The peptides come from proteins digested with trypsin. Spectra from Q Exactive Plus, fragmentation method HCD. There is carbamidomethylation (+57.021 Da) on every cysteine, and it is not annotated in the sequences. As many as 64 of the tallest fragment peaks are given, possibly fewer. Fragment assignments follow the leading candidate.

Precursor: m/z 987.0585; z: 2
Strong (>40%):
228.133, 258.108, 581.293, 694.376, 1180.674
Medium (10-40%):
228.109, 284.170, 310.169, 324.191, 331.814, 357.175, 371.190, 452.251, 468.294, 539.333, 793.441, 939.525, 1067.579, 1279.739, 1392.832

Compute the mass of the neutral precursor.
Evaluating 2 × (m/z − 1.00728) gives 1972.102 Da.

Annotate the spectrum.
228.133 int VQ
258.108 int QE
284.170 y2+
324.191 b3+
357.175 int VQE
371.190 int QEL
452.251 b4+
468.294 y4+
539.333 y5+
581.293 b5+
694.376 b6+
793.441 b7+
939.525 y9+
1067.579 y10+
1180.674 y11+
1279.739 y12+
1392.832 y13+

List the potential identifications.
(pyro)-QIVQELVLQESLAAALHK
Conf.: firm

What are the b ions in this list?
b3, b4, b5, b6 and b7.

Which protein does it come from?
Parvulin-like PPIase (CCNA_01971, A0A0H3C975), residues 87 to 104.